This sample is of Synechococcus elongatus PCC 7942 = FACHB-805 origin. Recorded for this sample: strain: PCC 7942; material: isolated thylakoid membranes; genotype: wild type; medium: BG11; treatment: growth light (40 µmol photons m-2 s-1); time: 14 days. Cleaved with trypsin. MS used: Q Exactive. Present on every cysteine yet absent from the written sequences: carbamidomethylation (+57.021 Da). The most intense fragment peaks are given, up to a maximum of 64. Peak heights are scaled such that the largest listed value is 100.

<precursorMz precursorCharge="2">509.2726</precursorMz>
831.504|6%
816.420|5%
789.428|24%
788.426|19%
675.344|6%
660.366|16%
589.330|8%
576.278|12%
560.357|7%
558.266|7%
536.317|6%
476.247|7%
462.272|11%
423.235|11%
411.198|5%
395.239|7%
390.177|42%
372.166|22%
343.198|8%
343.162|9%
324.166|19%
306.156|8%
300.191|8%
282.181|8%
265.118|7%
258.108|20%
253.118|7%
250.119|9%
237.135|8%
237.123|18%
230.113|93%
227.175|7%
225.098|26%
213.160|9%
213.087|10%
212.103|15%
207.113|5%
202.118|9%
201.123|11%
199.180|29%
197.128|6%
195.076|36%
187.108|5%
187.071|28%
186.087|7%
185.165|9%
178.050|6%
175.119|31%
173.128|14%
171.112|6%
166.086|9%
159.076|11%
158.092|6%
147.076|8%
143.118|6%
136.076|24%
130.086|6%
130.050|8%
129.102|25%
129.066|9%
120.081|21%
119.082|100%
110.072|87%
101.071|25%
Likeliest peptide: TQIVSVHSF
Confidence: high
Modifications: none
Precursor mass error: +1.5 ppm
Matched intensity: 43%
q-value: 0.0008
Species: Synechococcus elongatus
Cleavage: one end was not made by the enzyme
Order not shown by the fragments: T1-Q2, S5-V6
Ion assignments: Imm-Q at 101.071, Imm-H at 110.072, Imm-F at 120.081, y1 at 166.086, a2 at 202.118, b2-H2O at 212.103, b2-NH3 at 213.087, b2 at 230.113, y2 at 253.118, int(IVS-H2O) at 282.181, int(IVS) at 300.191, int(SVH-H2O) at 306.156, int(SVH) at 324.166, b3 at 343.198, y3-H2O at 372.166, y3 at 390.177, int(SVHS) at 411.198, int(VSVH) at 423.235, y5-H2O at 558.266, y5 at 576.278, y6 at 675.344, y7 at 788.426